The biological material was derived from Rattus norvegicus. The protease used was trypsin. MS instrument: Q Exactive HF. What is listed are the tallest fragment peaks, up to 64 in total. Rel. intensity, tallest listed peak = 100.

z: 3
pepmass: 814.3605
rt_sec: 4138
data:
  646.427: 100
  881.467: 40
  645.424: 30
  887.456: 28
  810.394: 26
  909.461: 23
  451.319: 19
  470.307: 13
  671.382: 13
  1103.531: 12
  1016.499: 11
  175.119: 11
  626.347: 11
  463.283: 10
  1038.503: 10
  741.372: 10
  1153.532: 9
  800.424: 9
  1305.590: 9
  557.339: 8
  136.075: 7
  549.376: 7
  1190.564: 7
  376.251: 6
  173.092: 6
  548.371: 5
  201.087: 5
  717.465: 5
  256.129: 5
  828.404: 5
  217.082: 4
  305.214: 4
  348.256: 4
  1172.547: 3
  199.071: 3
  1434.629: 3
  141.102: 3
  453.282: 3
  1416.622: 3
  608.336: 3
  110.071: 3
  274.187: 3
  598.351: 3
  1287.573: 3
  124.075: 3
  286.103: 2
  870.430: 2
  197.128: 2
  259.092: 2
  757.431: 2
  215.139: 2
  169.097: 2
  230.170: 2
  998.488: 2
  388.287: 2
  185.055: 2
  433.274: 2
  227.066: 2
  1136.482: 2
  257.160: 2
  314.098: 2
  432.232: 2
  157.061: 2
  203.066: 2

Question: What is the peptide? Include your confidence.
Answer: (tmtpro)-ASYDS(ph)VEDSSESENSPVVR
ID confidence: 0.99

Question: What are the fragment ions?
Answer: Imm-Y at 136.08, y1 at 175.12, internal-DS-H2O at 185.06, internal-PV at 197.13, internal-SE-H2O at 199.07, internal-DS at 203.07, internal-SE at 217.08, y2-NH3 at 257.16, y2 at 274.19, cleaved tag at 305.21, a1 at 348.26, b1 at 376.25, y4-NH3 at 453.28, b2 at 463.28, y4 at 470.31, y5 at 557.34, a3 at 598.35, b3-H2O at 608.34, b3 at 626.35, y6 at 671.38, b4 at 741.37, y7 at 800.42, b5-H3PO4 at 810.39, y8-NH3 at 870.43, y8 at 887.46, b6-H3PO4 at 909.46, y9-H2O at 998.49, y9 at 1016.50, b7-H3PO4 at 1038.50, y10 at 1103.53, b7 at 1136.48, b8-H3PO4 at 1153.53, y11-H2O at 1172.55, y11 at 1190.56, y12-H2O at 1287.57, y12 at 1305.59, y13-H2O at 1416.62, y13 at 1434.63

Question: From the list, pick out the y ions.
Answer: y1, y2, y4, y5, y6, y7, y8, y9, y10, y11, y12 and y13.

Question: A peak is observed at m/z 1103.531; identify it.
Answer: That's y10 at m/z 1103.531, in other words the last 10 residues (SESENSPVVR), charge 1+.